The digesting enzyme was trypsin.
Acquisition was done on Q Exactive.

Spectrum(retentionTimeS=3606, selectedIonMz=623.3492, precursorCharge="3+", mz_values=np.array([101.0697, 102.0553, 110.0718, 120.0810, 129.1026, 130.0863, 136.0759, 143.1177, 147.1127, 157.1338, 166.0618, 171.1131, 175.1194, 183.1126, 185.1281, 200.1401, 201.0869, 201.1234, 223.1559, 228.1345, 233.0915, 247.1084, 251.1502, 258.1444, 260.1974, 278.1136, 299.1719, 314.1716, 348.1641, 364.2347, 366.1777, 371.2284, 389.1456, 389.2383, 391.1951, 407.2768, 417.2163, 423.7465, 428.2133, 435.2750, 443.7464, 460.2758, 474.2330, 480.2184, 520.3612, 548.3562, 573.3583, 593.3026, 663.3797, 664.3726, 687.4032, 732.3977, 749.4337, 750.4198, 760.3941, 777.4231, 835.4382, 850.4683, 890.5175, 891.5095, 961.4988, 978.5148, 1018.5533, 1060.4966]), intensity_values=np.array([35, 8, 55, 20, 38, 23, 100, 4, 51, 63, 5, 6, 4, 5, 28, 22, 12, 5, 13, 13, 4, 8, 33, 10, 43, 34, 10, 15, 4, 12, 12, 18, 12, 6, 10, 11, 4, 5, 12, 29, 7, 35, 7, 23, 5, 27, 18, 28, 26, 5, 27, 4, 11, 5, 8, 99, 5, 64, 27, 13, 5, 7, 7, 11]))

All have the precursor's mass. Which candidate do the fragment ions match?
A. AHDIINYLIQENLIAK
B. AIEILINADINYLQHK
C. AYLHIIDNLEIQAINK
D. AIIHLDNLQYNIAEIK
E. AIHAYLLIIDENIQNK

Answer: D (AIIHLDNLQYNIAEIK).

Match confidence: 99%
Fragment matches:
147.1127,y1
260.1974,y2
389.2383,y3
460.2758,y4
573.3583,y5
687.4032,y6
850.4683,y7
978.5148,y8
185.1281,b2
435.2750,b4
548.3562,b5
663.3797,b6
777.4231,b7
890.5175,b8
1018.5533,b9
129.1026,y1-H2O
130.0863,y1-NH3
371.2284,y3-H2O
417.2163,y7-NH3++
961.4988,y8-NH3
760.3941,b7-NH3
157.1338,a2
407.2768,a4
520.3612,a5
749.4337,a7
200.1401,internal-NL-CO
201.0869,internal-AE
223.1559,internal-IH-CO
228.1345,internal-NL
251.1502,internal-IH
278.1136,internal-YN
299.1719,internal-NIA
314.1716,internal-IAE
364.2347,internal-IIH
366.1777,internal-HLD
391.1951,internal-YNI
428.2133,internal-NIAE
480.2184,internal-HLDN
101.0697,imm. Q
102.0553,imm. E
110.0718,imm. H
136.0759,imm. Y